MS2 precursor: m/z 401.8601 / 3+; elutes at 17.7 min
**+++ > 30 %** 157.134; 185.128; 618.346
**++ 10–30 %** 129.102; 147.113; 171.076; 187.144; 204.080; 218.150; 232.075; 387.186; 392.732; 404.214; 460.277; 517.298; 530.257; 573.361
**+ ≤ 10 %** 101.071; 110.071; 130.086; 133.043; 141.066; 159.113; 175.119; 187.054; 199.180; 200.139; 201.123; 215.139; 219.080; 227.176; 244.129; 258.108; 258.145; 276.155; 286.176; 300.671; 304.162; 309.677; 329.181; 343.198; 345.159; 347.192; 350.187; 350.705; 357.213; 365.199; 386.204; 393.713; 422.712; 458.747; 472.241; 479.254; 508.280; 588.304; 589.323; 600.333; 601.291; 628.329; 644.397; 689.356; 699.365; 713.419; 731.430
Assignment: DMIDKAPEER 90%
Modifications: none | Formula: C49H82N14O19S | Mass error: -1.4 ppm | Backbone bonds with an ion: 7 of 9 | Protein match: Elongation factor Tu (tuf1, D6B595) | Species: Streptomyces albidoflavus | Precursor neutral mass: 1202.558 Da | Stretches of unproven order: D1-M2, P7-E8
Peaks accounted for: 175.119 -> y1 +R, 304.162 -> y2 +E, 530.257 -> y4 +PE, 601.291 -> y5 +A, 365.199 -> y6(2+) +K, 422.712 -> y7(2+) +D, 479.254 -> y8(2+) +I, 219.080 -> a2

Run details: enzyme=trypsin. MS/MS on Orbitrap Exploris 480, fragmentation by HCD.